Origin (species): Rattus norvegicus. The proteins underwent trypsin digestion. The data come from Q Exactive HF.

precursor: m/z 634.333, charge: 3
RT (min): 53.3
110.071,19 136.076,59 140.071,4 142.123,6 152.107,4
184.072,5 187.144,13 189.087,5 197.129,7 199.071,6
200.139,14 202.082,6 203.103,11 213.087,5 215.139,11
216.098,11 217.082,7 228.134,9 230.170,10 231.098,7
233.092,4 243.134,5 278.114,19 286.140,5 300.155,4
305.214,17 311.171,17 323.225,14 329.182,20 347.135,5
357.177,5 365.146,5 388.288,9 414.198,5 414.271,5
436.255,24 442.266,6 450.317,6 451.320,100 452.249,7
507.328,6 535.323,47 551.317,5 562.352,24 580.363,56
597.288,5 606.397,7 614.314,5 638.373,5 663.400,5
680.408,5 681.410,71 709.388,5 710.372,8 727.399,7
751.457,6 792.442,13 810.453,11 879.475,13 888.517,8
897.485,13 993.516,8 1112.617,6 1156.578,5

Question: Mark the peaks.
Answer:
ion	m/z
y(1)	451.320
y(2)	580.363
y(3)	681.410
y(4)	810.453
y(5)	897.485
b(2)	215.139
b(3)	329.182
b(4)	442.266
b(7)	727.399
y(2)-H2O	562.352
y(3)-H2O	663.400
y(4)-H2O	792.442
y(5)-H2O	879.475
y(6)-H2O	993.516
y(7)-H2O	1156.578
b(2)-H2O	197.129
b(3)-H2O	311.171
b(7)-H2O	709.388
b(7)-NH3	710.372
a(2)	187.144
a(4)	414.271
int. NS-H2O	184.072
int. SE-CO	189.087
int. SE-H2O	199.071
int. NL-CO	200.139
int. NS	202.082
int. ET-CO	203.103
int. ET-H2O	213.087
int. TN	216.098
int. SE	217.082
int. NL	228.134
int. ET	231.098
int. LE	243.134
int. YN	278.114
int. EGV	286.140
int. LEG	300.155
int. YNS-H2O	347.135
int. NLE	357.177
int. YNS	365.146
int. NLEG	414.198
imm Y	136.076
cleaved tag	305.214

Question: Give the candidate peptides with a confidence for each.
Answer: LTNLEGVYNSETEK(tmtpro)
Conf.: 99%
Alternatives: nothing close

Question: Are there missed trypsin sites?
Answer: No.

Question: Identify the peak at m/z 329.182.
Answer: The peak at m/z 329.182 is assigned to b(3), which represents the first 3 residues (LTN), charge 1+.